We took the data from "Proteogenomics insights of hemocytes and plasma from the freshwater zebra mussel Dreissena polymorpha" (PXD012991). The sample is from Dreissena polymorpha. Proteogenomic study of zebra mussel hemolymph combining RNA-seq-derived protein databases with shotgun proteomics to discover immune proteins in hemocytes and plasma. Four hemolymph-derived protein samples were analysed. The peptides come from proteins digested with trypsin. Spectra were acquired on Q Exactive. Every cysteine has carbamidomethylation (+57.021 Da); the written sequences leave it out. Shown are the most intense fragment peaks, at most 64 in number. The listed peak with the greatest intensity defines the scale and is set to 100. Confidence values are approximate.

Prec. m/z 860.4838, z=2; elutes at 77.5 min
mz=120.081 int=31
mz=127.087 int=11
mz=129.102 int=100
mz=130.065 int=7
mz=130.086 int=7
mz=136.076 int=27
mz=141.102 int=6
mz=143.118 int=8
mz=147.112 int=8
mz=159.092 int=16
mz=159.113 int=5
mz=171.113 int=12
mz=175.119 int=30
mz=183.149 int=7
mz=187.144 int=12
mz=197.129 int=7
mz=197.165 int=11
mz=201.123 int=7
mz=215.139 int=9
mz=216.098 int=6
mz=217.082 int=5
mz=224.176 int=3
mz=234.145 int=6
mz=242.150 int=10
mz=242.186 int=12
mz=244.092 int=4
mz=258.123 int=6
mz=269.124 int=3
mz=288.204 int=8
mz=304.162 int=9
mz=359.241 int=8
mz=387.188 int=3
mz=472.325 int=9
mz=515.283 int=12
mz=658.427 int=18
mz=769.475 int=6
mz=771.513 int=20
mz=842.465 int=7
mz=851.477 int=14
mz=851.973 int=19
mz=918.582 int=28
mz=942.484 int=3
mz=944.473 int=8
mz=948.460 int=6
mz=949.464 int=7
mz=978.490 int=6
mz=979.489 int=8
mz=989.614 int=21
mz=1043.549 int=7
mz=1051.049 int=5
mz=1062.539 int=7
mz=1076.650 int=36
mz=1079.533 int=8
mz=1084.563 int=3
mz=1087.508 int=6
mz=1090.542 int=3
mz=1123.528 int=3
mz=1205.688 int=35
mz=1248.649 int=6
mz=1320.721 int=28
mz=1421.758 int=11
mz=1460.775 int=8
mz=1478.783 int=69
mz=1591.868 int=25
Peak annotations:
1478.783	y14
1076.650	y10
1205.688	y11
120.081	imm F
175.119	y1
918.582	y8
1320.721	y12
1591.868	y15
989.614	y9
771.513	y7
851.973	p-NH3++
658.427	y6
851.477	p-H2O++
242.186	b2
515.283	b5
171.113	int LG
1421.758	y13
472.325	y4
1460.775	y14-H2O
143.118	int LG-CO
288.204	y2
359.241	y3
201.123	int LS
1062.539	b10
949.464	b9
1248.649	b12
217.082	int TD
387.188	int LGTD
224.176	b2-H2O
Top hit: KLGTDESAFLSVLAIR
Conf.: 99%
Mods: none | Formula: C77H130N20O24 | Error: -2.1 ppm | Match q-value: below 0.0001 | Species: Dreissena polymorpha